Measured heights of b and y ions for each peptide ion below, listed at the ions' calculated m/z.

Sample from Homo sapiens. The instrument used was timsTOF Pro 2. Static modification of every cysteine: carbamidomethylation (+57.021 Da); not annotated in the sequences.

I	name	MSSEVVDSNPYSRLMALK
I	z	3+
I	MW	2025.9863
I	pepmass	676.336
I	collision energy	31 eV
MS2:
260.197 <61> (y2)
306.112 <16> (b3)
435.154 <19> (b4)
462.274 <20> (y4)
534.223 <30> (b5)
539.807 <49> (y9++)
575.359 <33> (y5)
633.291 <16> (b6)
640.345 <53> (y11++)
697.858 <71> (y12++)
731.460 <23> (y6)
747.393 <80> (y13++)
796.927 <44> (y14++)
818.492 <32> (y7)
848.887 <34> (b15++)
861.448 <69> (y15++)
904.964 <100> (y16++)
948.480 <62> (y17++)
949.393 <25> (b9)
981.555 <34> (y8)
1078.608 <21> (y9)
1279.683 <16> (y11)
1394.710 <17> (y12)
$$$$

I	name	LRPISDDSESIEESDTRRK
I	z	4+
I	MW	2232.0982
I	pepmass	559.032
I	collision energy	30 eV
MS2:
480.329 <47> (b4)
510.757 <100> (y8++)
560.363 <68> (y4)
567.299 <37> (y9++)
567.361 <37> (b5)
610.815 <86> (y10++)
675.336 <21> (y11++)
682.388 <54> (b6)
718.852 <55> (y12++)
797.415 <55> (b7)
833.879 <37> (y14++)
877.395 <64> (y15++)
884.447 <35> (b8)
1013.490 <17> (b9)
$$$$

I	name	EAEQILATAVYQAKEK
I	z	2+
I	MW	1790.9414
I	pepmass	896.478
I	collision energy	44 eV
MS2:
276.155 <60> (y2)
404.250 <12> (y3)
458.188 <100> (b4)
571.272 <44> (b5)
684.356 <44> (b6)
755.393 <36> (b7)
766.409 <67> (y6)
856.441 <25> (b8)
865.478 <41> (y7)
927.478 <45> (b9)
936.515 <34> (y8)
1037.563 <30> (y9)
1108.600 <64> (y10)
1221.684 <20> (y11)
1334.768 <47> (y12)
$$$$

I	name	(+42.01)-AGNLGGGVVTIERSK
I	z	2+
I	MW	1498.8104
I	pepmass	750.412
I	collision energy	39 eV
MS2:
390.246 <100> (y3)
455.225 <72> (b5)
519.289 <83> (y4)
632.373 <58> (y5)
733.420 <85> (y6)
832.489 <86> (y7)
931.557 <65> (y8)
988.579 <49> (y9)
1045.600 <65> (y10)
1102.621 <87> (y11)
1215.706 <42> (y12)
1329.749 <55> (y13)
$$$$

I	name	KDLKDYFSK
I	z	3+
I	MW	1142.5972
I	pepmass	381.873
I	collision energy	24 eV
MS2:
234.145 <87> (y2)
381.213 <69> (y3)
394.203 <90> (y6++)
450.745 <100> (y7++)
499.253 <70> (b8++)
508.258 <77> (y8++)
544.277 <74> (y4)
659.304 <72> (y5)
763.398 <53> (b6)
787.398 <48> (y6)
900.483 <62> (y7)
$$$$

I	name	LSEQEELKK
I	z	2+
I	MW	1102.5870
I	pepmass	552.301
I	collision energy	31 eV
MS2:
275.208 <100> (y2)
517.334 <56> (y4)
774.436 <92> (y6)
829.394 <70> (b7)
903.478 <74> (y7)
990.510 <58> (y8)
$$$$

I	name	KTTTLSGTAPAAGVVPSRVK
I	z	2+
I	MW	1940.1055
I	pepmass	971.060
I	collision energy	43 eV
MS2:
432.245 <97> (b4)
586.367 <84> (y5)
790.430 <88> (b8)
861.468 <95> (b9)
1080.652 <81> (y11)
1151.690 <50> (y12)
1256.684 <100> (b14)
1309.759 <39> (y14)
1355.753 <65> (b15)
$$$$

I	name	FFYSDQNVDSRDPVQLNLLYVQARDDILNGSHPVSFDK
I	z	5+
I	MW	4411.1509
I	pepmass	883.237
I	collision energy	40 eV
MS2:
295.144 <67> (b2)
409.208 <44> (y3)
458.207 <48> (b3)
487.241 <49> (y9++)
496.240 <43> (y4)
545.239 <48> (b4)
600.804 <63> (y11++)
660.266 <46> (b5)
680.302 <81> (b11++)
692.361 <70> (y6)
772.373 <58> (y14++)
885.942 <100> (y16++)
956.447 <59> (b16++)
999.506 <51> (y18++)
1013.469 <73> (b17++)
1081.037 <55> (y19++)
1087.517 <64> (y10)
1116.463 <27> (b9)
1137.579 <37> (y20++)
1251.143 <69> (y22++)
1307.685 <33> (y23++)
1359.596 <7> (b11)
1474.623 <33> (b12)
$$$$

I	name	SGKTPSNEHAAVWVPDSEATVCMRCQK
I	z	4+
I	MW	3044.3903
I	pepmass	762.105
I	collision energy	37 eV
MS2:
374.203 <100> (b4)
505.239 <39> (b10++)
590.291 <89> (b12++)
591.303 <5> (y4)
732.865 <69> (b14++)
791.345 <76> (y13++)
882.374 <40> (y6)
933.918 <38> (y15++)
938.433 <50> (b9)
981.443 <26> (y7)
982.461 <24> (b19++)
983.453 <14> (y16++)
1054.490 <57> (y18++)
1080.507 <24> (b11)
1082.490 <18> (y8)
1581.682 <39> (y13)
$$$$

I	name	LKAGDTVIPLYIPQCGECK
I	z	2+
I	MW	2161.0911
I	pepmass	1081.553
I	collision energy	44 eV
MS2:
485.272 <87> (b5)
493.208 <64> (y4)
685.388 <68> (b7)
781.297 <67> (y6)
798.472 <88> (b8)
878.349 <64> (y7)
1008.609 <52> (b10)
1364.634 <100> (y11)
$$$$

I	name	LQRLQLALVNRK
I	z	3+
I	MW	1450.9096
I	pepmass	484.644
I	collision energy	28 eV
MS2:
242.150 <39> (b2)
258.666 <53> (y4++)
315.208 <34> (y5++)
320.200 <61> (b5++)
376.742 <76> (b6++)
398.251 <41> (b3)
417.257 <50> (y3)
471.298 <42> (y8++)
511.335 <47> (b4)
516.325 <90> (y4)
605.891 <46> (y10++)
629.409 <99> (y5)
639.394 <55> (b5)
653.409 <16> (b11++)
669.920 <59> (y11++)
700.446 <100> (y6)
752.478 <62> (b6)
813.531 <37> (y7)
823.515 <70> (b7)
936.599 <39> (b8)
1054.673 <23> (y9)
$$$$

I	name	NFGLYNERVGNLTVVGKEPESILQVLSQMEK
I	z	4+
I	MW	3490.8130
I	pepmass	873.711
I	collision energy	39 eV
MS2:
262.119 <27> (b2)
319.140 <65> (b3)
407.196 <40> (y3)
432.224 <45> (b4)
535.254 <30> (y4)
538.294 <63> (y9++)
595.287 <37> (b5)
622.286 <44> (y5)
689.349 <50> (b12++)
735.371 <54> (y6)
789.407 <11> (b14++)
834.439 <82> (y7)
838.941 <56> (b15++)
958.014 <100> (y17++)
962.498 <62> (y8)
1007.548 <62> (y18++)
1075.582 <40> (y9)
1093.542 <38> (b9)
1114.614 <38> (y20++)
1150.564 <55> (b10)
1152.585 <74> (b21++)
1209.127 <42> (b22++)
1249.680 <44> (y23++)
1264.607 <34> (b11)
1377.691 <23> (b12)
1501.793 <48> (y13)
$$$$

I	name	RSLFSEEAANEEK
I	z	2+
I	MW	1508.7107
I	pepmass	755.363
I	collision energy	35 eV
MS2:
276.155 <66> (y2)
405.198 <100> (y3)
504.293 <66> (b4)
519.241 <61> (y4)
720.367 <51> (b6)
790.358 <43> (y7)
849.410 <72> (b7)
920.447 <67> (b8)
991.484 <79> (b9)
1105.527 <26> (b10)
1234.570 <32> (b11)
1363.612 <7> (b12)
$$$$

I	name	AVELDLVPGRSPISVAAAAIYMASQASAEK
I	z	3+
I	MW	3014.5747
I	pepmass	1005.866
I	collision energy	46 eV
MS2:
300.155 <35> (b3)
347.193 <51> (y3)
413.239 <47> (b4)
434.225 <32> (y4)
505.262 <28> (y5)
528.266 <41> (b5)
543.250 <48> (y10++)
633.320 <62> (y6)
641.350 <98> (b6)
717.901 <29> (b14++)
720.352 <100> (y7)
740.419 <91> (b7)
767.435 <48> (b15++)
791.389 <49> (y8)
791.401 <30> (y16++)
802.954 <31> (b16++)
837.472 <18> (b8)
838.473 <57> (b17++)
873.991 <64> (b18++)
909.510 <52> (b19++)
922.430 <72> (y9)
966.052 <24> (b20++)
1047.583 <28> (b21++)
1050.594 <18> (b10)
1085.493 <60> (y10)
1090.062 <17> (y22++)
1113.104 <21> (b22++)
1137.626 <36> (b11)
1138.589 <71> (y23++)
1148.622 <19> (b23++)
1188.123 <26> (y24++)
1192.138 <24> (b24++)
1198.577 <23> (y11)
1244.665 <22> (y25++)
1269.614 <44> (y12)
1302.178 <18> (y26++)
1340.651 <19> (y13)
1347.763 <17> (b13)
1358.721 <31> (y27++)
1411.689 <16> (y14)
1423.242 <20> (y28++)
1434.795 <32> (b14)
1435.242 <35> (b29++)
1482.726 <11> (y15)
1533.864 <6> (b15)
1604.901 <22> (b16)
1675.938 <17> (b17)
$$$$